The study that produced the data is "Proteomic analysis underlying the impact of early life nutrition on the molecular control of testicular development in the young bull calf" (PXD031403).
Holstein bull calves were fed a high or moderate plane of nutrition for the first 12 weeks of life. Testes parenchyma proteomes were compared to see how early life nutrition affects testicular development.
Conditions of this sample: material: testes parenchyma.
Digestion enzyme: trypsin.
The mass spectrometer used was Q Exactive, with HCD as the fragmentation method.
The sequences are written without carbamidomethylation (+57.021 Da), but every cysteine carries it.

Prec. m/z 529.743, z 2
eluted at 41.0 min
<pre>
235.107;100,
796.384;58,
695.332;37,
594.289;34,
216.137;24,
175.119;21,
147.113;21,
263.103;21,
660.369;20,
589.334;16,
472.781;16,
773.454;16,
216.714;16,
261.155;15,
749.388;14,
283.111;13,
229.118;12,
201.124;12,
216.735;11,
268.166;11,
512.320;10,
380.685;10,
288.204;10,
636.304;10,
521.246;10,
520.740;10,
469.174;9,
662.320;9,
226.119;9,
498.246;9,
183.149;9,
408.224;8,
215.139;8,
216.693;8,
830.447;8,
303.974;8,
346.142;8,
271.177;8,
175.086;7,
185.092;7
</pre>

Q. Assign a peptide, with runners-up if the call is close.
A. DFTTGENFK, 99%

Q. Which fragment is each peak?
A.
147.11,y1
235.11,a2
263.10,b2
346.14,b3-H2O
408.22,y3
520.74,prec-H2O++
521.25,prec-H2O++ iso1
594.29,y5
695.33,y6
796.38,y7